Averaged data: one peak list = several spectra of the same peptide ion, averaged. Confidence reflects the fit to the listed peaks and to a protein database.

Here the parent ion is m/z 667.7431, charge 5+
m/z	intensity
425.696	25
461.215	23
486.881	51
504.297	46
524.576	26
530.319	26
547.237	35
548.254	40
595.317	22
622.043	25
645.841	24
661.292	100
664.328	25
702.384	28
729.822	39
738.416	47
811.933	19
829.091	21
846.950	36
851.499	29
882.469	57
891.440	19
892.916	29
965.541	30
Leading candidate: LRPHC[Carbamidomethyl]GEAGDIDHLAAAFLTSHNIAHGVNLK - 99%
Mods: carbamidomethylation on C5
Molecular formula: C145H228N46O43S
Share of listed intensity explained: 92%
Order not shown by the fragments: L1-H4, G6-E7, G9-D10, I11-D12, S21-H22, A25-H26, G27-K31
Fragment matches: 425.696 is b7^2; 461.215 is b8^2; 486.881 is b13^3; 504.297 is b4; 524.576 is b14^3; 530.319 is y5; 547.237 is b10^2; 548.254 is b15^3; 595.317 is y11^2; 645.841 is y12^2; 661.292 is b12^2; 664.328 is b5; 702.384 is y13^2; 729.822 is b13^2; 738.416 is y7; 829.091 is y24^3; 846.950 is y16^2; 851.499 is y8; 882.469 is y17^2; 892.916 is b17^2; 965.541 is y9

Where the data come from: Sample organism: Zea mays. The peptide ions were fragmented by CID.